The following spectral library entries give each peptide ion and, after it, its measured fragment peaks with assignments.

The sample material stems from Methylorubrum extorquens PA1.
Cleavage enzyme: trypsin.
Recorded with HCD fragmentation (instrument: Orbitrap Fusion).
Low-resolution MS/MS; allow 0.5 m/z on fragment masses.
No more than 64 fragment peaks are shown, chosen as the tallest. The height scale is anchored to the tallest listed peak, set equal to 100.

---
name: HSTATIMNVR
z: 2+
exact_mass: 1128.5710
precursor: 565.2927
x: [1003.65,1002.59,993.62,992.56,979.61,974.61,937.71,936.92,932.63,906.69,905.49,888.41,887.46,804.58,733.50,727.49,711.97,663.08,656.46,634.68,633.58,626.05,613.09,556.53,555.38,547.92,547.30,544.28,541.24,538.35,535.31,531.03,519.28,512.09,493.66,490.76,482.87,468.73,444.14,433.67,384.19,359.13,308.15,289.25,285.08,271.18,260.03,246.14,244.07,243.20,232.13,229.01,225.08,207.21,201.12,186.03,179.14,175.09,171.14,156.20,138.10,133.00,129.12,110.18]
i: [6,18,11,47,5,8,5,7,7,17,59,6,39,15,30,17,7,5,28,7,5,11,11,100,11,6,23,5,5,5,6,8,8,8,5,6,6,16,12,6,6,8,10,8,6,5,12,7,10,5,6,16,47,26,6,11,11,11,10,6,7,7,8,24]
label: [null,null,"y9 isotope","y9",null,"y9-H2O",null,null,null,null,"y8",null,"y8-H2O","y7","y6",null,null,null,null,null,null,null,null,"parent-H2O++",null,null,null,null,null,null,null,null,"y4",null,null,null,null,null,null,null,null,null,"b3-H2O",null,null,null,null,null,null,null,null,null,"b2","b2-H2O",null,null,null,"y1",null,null,null,null,null,null]
ID confidence: confident

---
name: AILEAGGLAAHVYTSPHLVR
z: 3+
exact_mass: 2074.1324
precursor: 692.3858
x: [1350.80,1071.75,972.60,948.28,946.72,946.09,936.10,904.39,901.71,892.39,889.56,880.55,874.02,871.49,825.13,819.58,809.53,800.20,789.53,752.86,743.98,733.37,732.40,708.47,700.50,696.52,688.42,683.61,677.55,661.59,657.57,640.77,628.42,621.44,620.52,612.23,605.71,604.86,600.28,557.30,548.71,542.56,508.25,502.02,480.09,441.15,428.81,427.39,393.34,385.16,314.15,300.98,274.13,243.12,215.17,200.18,186.14,185.16,175.24,159.23,157.19,136.20,129.26,120.23]
i: [9,14,28,9,15,65,11,14,16,10,57,17,11,11,88,16,16,9,100,11,12,10,9,14,12,12,14,11,12,13,10,15,15,21,13,11,9,10,11,41,13,19,10,9,9,10,10,12,11,13,17,9,11,23,19,18,11,28,14,9,49,9,21,9]
label: ["y12","y9","y8",null,null,"y18++",null,null,"b18++",null,"y17++","y17-H2O++",null,null,"y16++",null,"y7",null,"y15++",null,null,null,"y13++","y6",null,null,null,null,null,null,null,null,null,"y5",null,null,null,"y10++",null,null,null,null,null,null,null,null,null,"b4 or y11+++",null,null,null,null,"y2",null,null,null,null,"b2","y1",null,"a2 or y1-H2O","Imm-Y",null,null]
ID confidence: confident

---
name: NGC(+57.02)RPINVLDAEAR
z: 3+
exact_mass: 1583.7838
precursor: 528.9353
x: [911.57,894.46,883.54,856.58,813.40,812.42,795.34,786.48,773.20,743.51,740.98,736.63,735.95,711.64,707.50,698.49,692.88,684.78,675.42,674.40,670.39,658.50,642.56,628.78,627.57,562.13,561.27,544.34,514.87,488.11,458.23,457.02,456.18,447.52,446.22,442.36,439.91,425.22,411.41,406.85,398.25,397.25,390.63,389.52,385.04,384.22,375.43,341.25,333.10,318.36,316.17,246.12,229.21,213.60,201.14,187.13,186.16,185.35,183.23,175.22,173.14,155.20,133.04,129.19]
i: [23,11,9,11,15,42,15,11,10,14,48,10,21,9,18,13,8,17,16,67,12,8,17,11,9,23,100,8,10,13,12,8,10,23,51,17,7,10,10,25,26,20,8,11,9,16,7,10,7,7,7,44,13,8,23,12,9,8,10,13,12,7,8,13]
label: ["b8",null,null,null,"b7 isotope","b7",null,null,null,null,null,null,"y13++",null,"y12++","b6 or y12-H2O++",null,null,"y6 isotope","y6","b12++ or a6",null,null,null,"y11++","y5 isotope","y5",null,null,null,null,null,"b8++",null,"y4",null,null,null,null,"b7++",null,null,null,null,null,null,"y3",null,null,null,null,"y2","y2-NH3",null,null,null,null,null,null,"y1",null,"b2-NH3",null,null]
ID confidence: confident

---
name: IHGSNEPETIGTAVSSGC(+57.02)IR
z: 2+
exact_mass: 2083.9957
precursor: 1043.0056
x: [1912.10,1835.80,1834.86,1818.28,1778.99,1691.79,1577.34,1448.90,1447.87,1406.88,1307.64,1266.71,1253.87,1221.67,1080.60,1078.69,1060.51,1034.38,1025.47,1008.42,1007.57,988.31,986.70,983.16,979.56,978.03,951.46,950.79,917.95,915.77,893.18,849.53,838.63,778.43,742.48,736.37,732.81,724.42,719.86,715.46,679.31,671.90,638.38,634.44,623.00,621.18,620.25,611.13,610.32,605.57,602.10,592.21,525.20,509.27,508.30,473.28,380.83,306.17,251.13,245.06,234.15,223.19,175.07,166.04]
i: [7,13,14,6,8,6,13,26,100,8,8,7,6,15,7,13,17,50,39,21,56,8,57,13,6,20,6,8,16,7,14,6,7,13,8,7,6,15,7,13,13,7,48,10,6,12,9,6,10,9,6,9,6,17,11,7,7,6,38,7,23,8,7,10]
label: [null,"y18 isotope","y18",null,null,null,null,"y14 isotope","y14","b14","b13",null,null,"y12",null,"b10","b10-H2O","parent-H2O++",null,"y10 isotope","y10",null,"y19++",null,null,null,null,null,"y18++",null,null,"y8",null,"y7",null,null,null,"y14++",null,"y14-H2O++","y6",null,"b6",null,null,"b6-NH3","b6-H2O",null,"a6",null,null,"y5",null,"b5",null,null,null,null,"b2",null,"b2-NH3","a2","y1",null]
ID confidence: confident